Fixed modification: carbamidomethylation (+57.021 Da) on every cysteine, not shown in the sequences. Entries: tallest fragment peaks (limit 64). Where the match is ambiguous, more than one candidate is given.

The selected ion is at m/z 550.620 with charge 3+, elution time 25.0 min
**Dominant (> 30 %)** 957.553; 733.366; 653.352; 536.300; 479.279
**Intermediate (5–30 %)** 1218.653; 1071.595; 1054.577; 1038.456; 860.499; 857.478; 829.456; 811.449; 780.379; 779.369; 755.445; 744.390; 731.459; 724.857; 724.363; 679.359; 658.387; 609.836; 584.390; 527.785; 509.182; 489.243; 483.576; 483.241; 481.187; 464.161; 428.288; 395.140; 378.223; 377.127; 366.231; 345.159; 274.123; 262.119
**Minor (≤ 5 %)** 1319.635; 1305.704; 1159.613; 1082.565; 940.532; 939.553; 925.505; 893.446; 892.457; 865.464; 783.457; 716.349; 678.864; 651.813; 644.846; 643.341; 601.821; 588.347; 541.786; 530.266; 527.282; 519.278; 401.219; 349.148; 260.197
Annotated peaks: y2 +LK at 260.197; y4 +PA at 428.288; y5 +R at 584.390; y6 +F at 731.459; y6^2 at 366.231; y7 +E at 860.499; y8 +P at 957.553; y8^2 at 479.279; y9 +N at 1071.595; y9^2 at 536.300; y10 +F at 1218.653; y10^2 at 609.836; y11 +S at 1305.704; y11^2 at 653.352; y12^2 +C at 733.366; y12^3 at 489.243; b3 +ALC at 345.159; b11 at 1319.635; y8-18 at 939.553; y8-17 at 940.532; y9-17 at 1054.577; y9-17^2 at 527.785; y11-17^2 at 644.846; y12-18^2 at 724.363; y12-17^2 at 724.857; int. FN at 262.119; int. LC at 274.123; int. CSF-18 at 377.127; int. CSF at 395.140; int. CSFN at 509.182
Possible sequences:
  ALCSFNPEFRPALK (very high, 99%)
Mods: only the fixed ones
Molecular formula: C75H116N20O20S
Calculated monoisotopic mass: 1648.8395 Da
Intensity explained: 78%
Backbone bonds with an ion: 11 of 13
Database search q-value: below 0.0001
Residues whose order the peaks leave open: A1-L2, L13-K14

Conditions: Organism of origin: Myxococcus xanthus DK 1622. Digestion of the proteins employed trypsin. The spectra come from Orbitrap Exploris 480, and fragmentation was by HCD.